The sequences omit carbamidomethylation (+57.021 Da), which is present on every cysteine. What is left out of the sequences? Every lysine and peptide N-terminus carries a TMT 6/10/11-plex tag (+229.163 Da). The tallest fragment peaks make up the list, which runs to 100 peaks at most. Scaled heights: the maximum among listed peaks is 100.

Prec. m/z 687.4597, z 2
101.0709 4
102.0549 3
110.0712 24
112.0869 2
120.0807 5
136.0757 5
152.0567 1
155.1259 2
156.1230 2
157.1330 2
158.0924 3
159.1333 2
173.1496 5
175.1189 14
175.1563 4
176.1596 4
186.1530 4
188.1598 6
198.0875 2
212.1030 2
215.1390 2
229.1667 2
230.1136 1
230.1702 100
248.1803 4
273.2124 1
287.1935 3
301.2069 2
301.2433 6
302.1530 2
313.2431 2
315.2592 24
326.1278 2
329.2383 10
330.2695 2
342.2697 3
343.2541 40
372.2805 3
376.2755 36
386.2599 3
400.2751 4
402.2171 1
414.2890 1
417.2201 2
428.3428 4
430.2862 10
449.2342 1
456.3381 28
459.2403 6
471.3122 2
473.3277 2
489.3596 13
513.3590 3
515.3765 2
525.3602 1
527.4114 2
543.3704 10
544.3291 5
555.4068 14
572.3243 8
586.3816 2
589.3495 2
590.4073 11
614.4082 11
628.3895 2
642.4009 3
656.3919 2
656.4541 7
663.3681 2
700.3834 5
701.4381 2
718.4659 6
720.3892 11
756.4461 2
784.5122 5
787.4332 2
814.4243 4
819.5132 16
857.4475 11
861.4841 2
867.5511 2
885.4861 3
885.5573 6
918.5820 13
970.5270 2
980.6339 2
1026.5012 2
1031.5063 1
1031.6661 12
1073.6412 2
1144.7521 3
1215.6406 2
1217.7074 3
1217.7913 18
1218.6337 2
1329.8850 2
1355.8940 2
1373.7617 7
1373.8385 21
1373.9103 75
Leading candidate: IIVTQTIK
Estimated confidence: 99%
Molecular formula: C58[13C]8H118N12[15N]2O16; Mass error: -0.8 ppm; Intensity explained: 56%; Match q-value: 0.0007; Source protein: Probable ATP-dependent RNA helicase DDX60 (DDX60, Q8IY21); Measured neutral mass: 1372.905 Da
Fragment annotation: 230.1702 tag ion, 1373.9103 precursor, 343.2541 b1, 376.2755 y1, 456.3381 b2, 315.2592 a1, 819.5132 y5, 555.4068 b3, 918.5820 y6, 489.3596 y2, 1031.6661 y7, 590.4073 y3, 656.4541 b4, 718.4659 y4, 885.5573 b6, 784.5122 b5, 428.3428 a2, 101.0709 Imm-Q, 701.4381 y4-NH3, 527.4114 a3, 867.5511 b6-H2O, 980.6339 b7-H2O

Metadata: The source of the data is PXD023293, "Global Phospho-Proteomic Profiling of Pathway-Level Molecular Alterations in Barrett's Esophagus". Origin (species): Homo sapiens. Conditions of this sample: material: esophageal biopsy; multiplexed: Barrett's esophagus, paired adjacent normal and non-Barrett's control biopsies. Protease: trypsin. The mass spectrometer used for acquisition was Q Exactive HF-X. Fragments with a clear isotope pattern were recalculated as singly charged ions.